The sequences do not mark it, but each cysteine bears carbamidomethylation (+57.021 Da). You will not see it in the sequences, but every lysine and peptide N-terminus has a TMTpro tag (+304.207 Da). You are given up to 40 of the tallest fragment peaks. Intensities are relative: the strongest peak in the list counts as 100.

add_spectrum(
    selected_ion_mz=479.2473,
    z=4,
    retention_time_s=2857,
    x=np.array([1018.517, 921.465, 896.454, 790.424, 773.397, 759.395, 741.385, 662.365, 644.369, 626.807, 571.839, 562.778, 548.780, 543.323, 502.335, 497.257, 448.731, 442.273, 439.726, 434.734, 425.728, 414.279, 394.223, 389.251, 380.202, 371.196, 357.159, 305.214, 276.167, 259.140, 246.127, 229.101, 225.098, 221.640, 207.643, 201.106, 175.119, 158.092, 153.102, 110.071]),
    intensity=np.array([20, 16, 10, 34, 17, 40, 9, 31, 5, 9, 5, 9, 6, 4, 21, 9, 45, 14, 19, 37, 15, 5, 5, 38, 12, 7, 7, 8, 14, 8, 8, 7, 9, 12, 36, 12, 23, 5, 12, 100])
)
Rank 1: HTTDHPMQCILTR (prob. 99%)
Mods: only the fixed ones; Elemental formula: C74[13C]7H133N23[15N]2O24S2; Calculated mass: 1912.9572 Da; Precursor mass error: +1.5 ppm; Explained intensity: 81%; Backbone bonds with an ion: 12 of 12; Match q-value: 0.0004; Species: Mus musculus; Order taken from the database: none
Assignments:
* 110.07 = imm(H)
* 158.09 = y1-NH3
* 175.12 = y1
* 201.11 = internal PM-CO
* 221.64 = b1^2+
* 229.10 = internal PM
* 259.14 = y2-NH3
* 276.17 = y2
* 305.21 = whole tag
* 357.16 = internal PMQ
* 371.20 = b4-H2O^2+
* 380.20 = b4^2+
* 389.25 = y3
* 414.28 = a1
* 439.73 = b5-H2O^2+
* 442.27 = b1
* 448.73 = b5^2+
* 497.26 = b6^2+
* 502.34 = y4
* 543.32 = b2
* 562.78 = b7^2+
* 626.81 = b8^2+
* 644.37 = b3
* 662.37 = y5
* 741.39 = b4-H2O
* 759.40 = b4
* 773.40 = y6-NH3
* 790.42 = y6
* 896.45 = b5
* 921.47 = y7
* 1018.52 = y8

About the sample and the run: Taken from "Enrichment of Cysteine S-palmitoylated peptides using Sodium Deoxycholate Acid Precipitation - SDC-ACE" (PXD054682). The study's record names Acyrthosiphon pisum and Mus musculus. Sample details: material: tissue membrane protein fraction (pooled TMT mix of six tissues); tmt channels: kidney, heart, brain, liver, brown adipose tissue, white adipose tissue (2 replicates each), tissue mixture; extract: SDC-ACE enriched de-palmitoylated peptides; method: TMTpro labelling, high pH RP fractionation, Orbitrap Exploris 480, HCD; fraction: high pH fraction 04. Proteins were cut into peptides with trypsin. Fragment ions were generated by HCD.